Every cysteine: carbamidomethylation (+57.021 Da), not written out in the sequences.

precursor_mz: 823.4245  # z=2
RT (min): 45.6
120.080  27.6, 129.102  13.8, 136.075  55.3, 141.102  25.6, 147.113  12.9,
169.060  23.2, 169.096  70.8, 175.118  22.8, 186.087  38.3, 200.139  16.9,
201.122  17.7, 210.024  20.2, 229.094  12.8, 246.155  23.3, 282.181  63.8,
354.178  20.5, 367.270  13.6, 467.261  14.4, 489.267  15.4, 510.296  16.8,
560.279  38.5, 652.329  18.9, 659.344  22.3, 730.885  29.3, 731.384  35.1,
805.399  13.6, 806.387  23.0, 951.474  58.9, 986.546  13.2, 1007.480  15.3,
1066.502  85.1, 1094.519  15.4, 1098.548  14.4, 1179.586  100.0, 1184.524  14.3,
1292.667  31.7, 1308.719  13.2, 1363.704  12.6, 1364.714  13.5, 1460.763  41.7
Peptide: GQPAIIDGELYNEVK (99%)
Chemical formula: C73H116N18O25; Precursor mass error: -0.9 ppm; Matched intensity: 69%; Protein's organism: Homo sapiens; Stretches of unproven order: G1-Q2, G8-L10, N12-V14
Interpreted peaks: 147.113 = y1 +K; 489.267 = y4 +NEV; 652.329 = y5 +Y; 951.474 = y8 +GEL; 1066.502 = y9 +D; 1179.586 = y10 +I; 1292.667 = y11 +I; 1363.704 = y12 +A; 1460.763 = y13 +P; 730.885 = y13^2; 186.087 = b2 +GQ; 354.178 = b4 +PA; 467.261 = b5 +I; 129.102 = y1-H2O; 169.060 = b2-NH3; 141.102 = internal PA-CO; 169.096 = internal PA; 282.181 = internal PAI; 136.075 = imm(Y); 731.384 = y13^2 isotope; 1364.714 = y12 isotope

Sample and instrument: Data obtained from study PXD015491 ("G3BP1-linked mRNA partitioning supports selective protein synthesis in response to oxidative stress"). Sample from Homo sapiens. Recorded for this sample: strain: PC-3; material: cells; extract: streptavidin pull-down of APEX-biotinylated proteins; silac mix: light empty-vector APEX control and heavy APEX-G3BP1. Protein cleavage by trypsin. Recorded with HCD fragmentation (instrument: Orbitrap Fusion Lumos).